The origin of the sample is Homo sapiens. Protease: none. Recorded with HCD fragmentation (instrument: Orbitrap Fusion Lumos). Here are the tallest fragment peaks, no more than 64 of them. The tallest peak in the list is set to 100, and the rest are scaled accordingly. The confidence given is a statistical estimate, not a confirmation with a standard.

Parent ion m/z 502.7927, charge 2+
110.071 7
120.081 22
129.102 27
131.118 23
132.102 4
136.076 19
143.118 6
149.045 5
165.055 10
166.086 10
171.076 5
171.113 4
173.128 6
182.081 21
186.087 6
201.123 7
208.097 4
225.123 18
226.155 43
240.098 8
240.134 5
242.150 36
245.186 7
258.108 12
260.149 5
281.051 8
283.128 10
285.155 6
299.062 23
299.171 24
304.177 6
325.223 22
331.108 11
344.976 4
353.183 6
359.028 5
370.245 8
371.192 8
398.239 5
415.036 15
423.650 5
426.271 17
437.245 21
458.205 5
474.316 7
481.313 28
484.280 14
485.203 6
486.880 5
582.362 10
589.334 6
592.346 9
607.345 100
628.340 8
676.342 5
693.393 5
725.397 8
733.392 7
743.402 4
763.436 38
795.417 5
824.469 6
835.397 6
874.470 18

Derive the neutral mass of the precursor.
The neutral mass is 1003.571 Da, from (m/z − 1.00728) × 2.

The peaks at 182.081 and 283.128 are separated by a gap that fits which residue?
They sit 101.047 apart, and that matches threonine (T) (residue mass 101.048).

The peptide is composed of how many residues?
Peptide length = 9 residues.

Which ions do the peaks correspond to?
y1 +Y at 182.081, y2 +T at 283.128, y5 +PKV at 607.345, y5(2+) at 304.177, y7 +GV at 763.436, b2 +IQ at 242.150, b3 +G at 299.171, b4 +V at 398.239, y5-H2O at 589.334, y8-NH3 at 874.470, y8-H2O(2+) at 437.245, b2-NH3 at 225.123, a4 at 370.245, int(QGV) at 285.155, int(VPK) at 325.223, int(PKVT) at 426.271, immonium Y at 136.076

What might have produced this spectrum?
#1 IQGVPKVTY - almost certain, 99%

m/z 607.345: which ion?
That peak, m/z 607.345, is y5: the last 5 residues (PKVTY), charge 1+.

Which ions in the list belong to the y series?
y1, y2, y5 and y7.

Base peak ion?
The m/z 607.345 peak is y5, meaning the last 5 residues (PKVTY), charge 1+.

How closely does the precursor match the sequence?
From the calculated m/z, 502.7924, an error of +0.6 ppm follows.